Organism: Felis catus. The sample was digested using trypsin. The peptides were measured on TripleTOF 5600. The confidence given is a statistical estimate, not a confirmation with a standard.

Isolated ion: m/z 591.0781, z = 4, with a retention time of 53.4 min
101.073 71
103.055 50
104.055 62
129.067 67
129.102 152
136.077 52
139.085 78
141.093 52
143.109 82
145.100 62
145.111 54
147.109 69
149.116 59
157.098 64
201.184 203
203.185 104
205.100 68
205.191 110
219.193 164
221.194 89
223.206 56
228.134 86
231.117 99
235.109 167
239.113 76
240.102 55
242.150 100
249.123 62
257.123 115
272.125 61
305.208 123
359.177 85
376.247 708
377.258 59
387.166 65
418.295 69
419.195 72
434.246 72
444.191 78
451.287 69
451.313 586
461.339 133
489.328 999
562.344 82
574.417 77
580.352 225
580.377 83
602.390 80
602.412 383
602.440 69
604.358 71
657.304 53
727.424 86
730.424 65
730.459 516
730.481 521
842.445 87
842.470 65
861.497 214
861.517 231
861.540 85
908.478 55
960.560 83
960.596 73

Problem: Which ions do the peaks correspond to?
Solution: 104.055 [Imm-M]; 129.102 [int(GV-CO)]; 157.098 [int(GV)]; 228.134 [int(VQ)]; 242.150 [int(LQ)]; 257.123 [int(QQ)]; 305.208 [whole tag]; 376.247 [b1]; 451.313 [y1]; 461.339 [a2]; 489.328 [b2]; 562.344 [y2-H2O]; 574.417 [a3]; 580.352 [y2]; 602.412 [b3]; 727.424 [y3]; 730.481 [b4]; 842.445 [y4]; 861.517 [b5]; 960.596 [b6]

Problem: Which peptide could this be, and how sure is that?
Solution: (itraq8)-ALLQMVQQFGVDFEK(itraq8) [99%]

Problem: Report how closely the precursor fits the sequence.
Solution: theoretical_mz=591.0829; error=-8.1 ppm.

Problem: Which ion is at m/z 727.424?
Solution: m/z 727.424 is identified as y3, representing the last 3 residues (FEK), charge 1+.

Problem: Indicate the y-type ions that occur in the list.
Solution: y1, y2, y3 and y4.